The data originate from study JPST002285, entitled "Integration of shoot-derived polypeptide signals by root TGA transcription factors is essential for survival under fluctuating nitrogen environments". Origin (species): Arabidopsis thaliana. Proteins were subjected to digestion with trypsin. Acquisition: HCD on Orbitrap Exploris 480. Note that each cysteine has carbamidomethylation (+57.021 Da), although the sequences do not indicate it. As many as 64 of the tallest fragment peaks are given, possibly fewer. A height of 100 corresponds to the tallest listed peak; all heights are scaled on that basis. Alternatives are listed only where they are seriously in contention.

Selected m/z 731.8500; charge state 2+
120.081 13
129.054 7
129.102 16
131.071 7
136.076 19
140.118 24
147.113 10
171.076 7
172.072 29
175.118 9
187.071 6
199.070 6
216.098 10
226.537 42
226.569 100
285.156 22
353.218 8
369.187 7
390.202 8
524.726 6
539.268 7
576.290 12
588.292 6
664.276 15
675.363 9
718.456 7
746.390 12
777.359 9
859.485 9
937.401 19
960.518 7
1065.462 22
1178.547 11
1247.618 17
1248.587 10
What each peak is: y1 +R at 175.118; y3 +SQ at 390.202; y4 +W at 576.290; y5 +V at 675.363; y6 +A at 746.390; y7 +L at 859.485; y8 +T at 960.518; y11 +GDD at 1247.618; b2 +SQ at 216.098; b2-17 at 199.070
Sequence: SQGDDTLAVWSQR
Match probability: 99%
Modifications: none
Elemental formula: C61H95N19O23
Calculated monoisotopic mass: 1461.6848 Da
Bonds covered: 8 of 12
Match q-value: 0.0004
Precursor neutral mass: 1461.685 Da
Order not fixed by the main ion series: S1-Q2, G3-D5, S11-Q12